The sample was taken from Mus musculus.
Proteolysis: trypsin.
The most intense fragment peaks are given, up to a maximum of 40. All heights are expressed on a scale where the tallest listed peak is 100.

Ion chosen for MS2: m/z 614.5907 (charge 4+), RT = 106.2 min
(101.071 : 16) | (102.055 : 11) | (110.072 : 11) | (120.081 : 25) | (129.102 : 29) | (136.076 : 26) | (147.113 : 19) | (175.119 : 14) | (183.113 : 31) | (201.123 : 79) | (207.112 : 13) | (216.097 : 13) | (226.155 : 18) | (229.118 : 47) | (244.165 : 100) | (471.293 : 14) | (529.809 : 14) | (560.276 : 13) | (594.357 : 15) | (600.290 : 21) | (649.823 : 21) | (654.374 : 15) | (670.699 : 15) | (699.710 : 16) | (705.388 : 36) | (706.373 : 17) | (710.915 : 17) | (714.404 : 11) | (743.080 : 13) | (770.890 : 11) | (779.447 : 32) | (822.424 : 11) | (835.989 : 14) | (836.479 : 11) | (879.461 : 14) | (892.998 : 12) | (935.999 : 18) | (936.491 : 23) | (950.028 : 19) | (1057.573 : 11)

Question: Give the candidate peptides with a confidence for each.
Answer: LDLSQNNLHILRPQNLDNLPK [99%]

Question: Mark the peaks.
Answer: {"imm Q": 101.071, "imm H": 110.072, "y(1)-H2O": 129.102, "y(1)": 147.113, "a(2)": 201.123, "internal SQ": 216.097, "y(2)-H2O": 226.155, "b(2)": 229.118, "y(2)": 244.165, "y(4)": 471.293, "y(11)^2+": 654.374, "y(18)^3+": 705.388, "y(12)^2+": 710.915, "y(19)^3+": 743.080, "y(13)^2+": 779.447, "y(14)^2+": 835.989, "y(16)^2+": 950.028, "y(18)^2+": 1057.573}

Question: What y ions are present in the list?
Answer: y1, y2, y4, y11, y12, y13, y14, y16, y18 and y19.

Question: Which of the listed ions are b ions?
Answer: b2.

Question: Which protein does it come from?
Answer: Toll-like receptor 9 (Tlr9, Q9EQU3), residues 634 to 654.